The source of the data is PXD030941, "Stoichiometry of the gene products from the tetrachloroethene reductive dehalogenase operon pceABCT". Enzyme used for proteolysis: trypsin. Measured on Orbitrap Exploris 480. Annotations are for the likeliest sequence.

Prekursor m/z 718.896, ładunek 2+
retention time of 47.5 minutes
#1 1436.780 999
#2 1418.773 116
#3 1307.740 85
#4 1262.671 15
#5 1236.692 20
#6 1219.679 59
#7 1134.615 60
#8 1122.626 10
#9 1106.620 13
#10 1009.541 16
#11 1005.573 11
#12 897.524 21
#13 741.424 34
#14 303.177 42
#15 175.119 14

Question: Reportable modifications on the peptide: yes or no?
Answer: No modifications to list.

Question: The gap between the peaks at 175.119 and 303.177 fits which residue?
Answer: They sit 128.058 apart, and that matches glutamine (Q) (residue mass 128.059).

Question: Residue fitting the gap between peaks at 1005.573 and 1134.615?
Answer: The observed gap, 129.042, agrees with the residue mass of glutamate (E), 129.043.

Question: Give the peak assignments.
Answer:
mz,ion
1436.780,parent
1307.740,y11
1134.615,b10
1219.679,y10-NH3
303.177,y2
741.424,y6
897.524,y7
1009.541,y8-NH3
1262.671,b11
175.119,y1
1106.620,a10
1005.573,b9
1122.626,y9-NH3

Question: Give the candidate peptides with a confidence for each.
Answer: EAPLERPVIEQR (confidence 0.99)